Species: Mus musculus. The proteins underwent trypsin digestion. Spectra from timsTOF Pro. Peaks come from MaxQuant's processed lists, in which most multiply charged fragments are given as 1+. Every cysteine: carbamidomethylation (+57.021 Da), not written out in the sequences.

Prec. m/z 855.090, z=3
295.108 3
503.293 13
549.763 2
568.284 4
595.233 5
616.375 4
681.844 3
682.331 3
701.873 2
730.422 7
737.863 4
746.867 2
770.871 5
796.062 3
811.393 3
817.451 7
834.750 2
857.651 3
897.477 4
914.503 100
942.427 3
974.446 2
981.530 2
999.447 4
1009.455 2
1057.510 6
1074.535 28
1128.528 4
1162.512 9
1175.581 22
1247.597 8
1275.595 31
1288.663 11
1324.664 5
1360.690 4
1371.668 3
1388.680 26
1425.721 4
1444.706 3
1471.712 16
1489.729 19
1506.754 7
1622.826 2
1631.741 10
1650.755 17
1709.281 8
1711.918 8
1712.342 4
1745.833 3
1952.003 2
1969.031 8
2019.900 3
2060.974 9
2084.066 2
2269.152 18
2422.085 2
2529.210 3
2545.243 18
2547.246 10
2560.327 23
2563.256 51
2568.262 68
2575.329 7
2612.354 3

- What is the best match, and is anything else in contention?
  * FM(+15.99)WNPHLGYILTCPSNLGTGLR - 98%

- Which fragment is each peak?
  * 503.293 = y5
* 616.375 = y6 +L
* 730.422 = y7 +N
* 817.451 = y8 +S
* 914.503 = y9 +P
* 1074.535 = y10 +C
* 1175.581 = y11 +T
* 1288.663 = y12 +L
* 1969.031 = y18
* 2269.152 = y20 +WN
* 295.108 = b2 +FM(+15.99)
* 595.233 = b4 +WN
* 942.427 = b7 +PHL
* 999.447 = b8 +G
* 1162.512 = b9 +Y
* 1275.595 = b10 +I
* 1388.680 = b11 +L
* 1489.729 = b12 +T
* 974.446 = b16(2+)
* 2060.974 = b17 +L
* 897.477 = y9-17
* 1057.510 = y10-17
* 1952.003 = y18-17
* 1425.721 = b12-64
* 1471.712 = b12-18
* 1631.741 = b13-18
* 1247.597 = a10
* 1360.690 = a11
* 2563.256 = prec
* 568.284 = internal PHLGY

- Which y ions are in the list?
  y5, y6, y7, y8, y9, y10, y11, y12, y18 and y20.

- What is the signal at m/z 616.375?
  m/z 616.375, ion y6, the last 6 residues (LGTGLR), charge 1+.

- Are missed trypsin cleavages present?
  Missed cleavages: none.

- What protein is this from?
  Creatine kinase B-type (Ckb, Q04447), residues 271 to 292.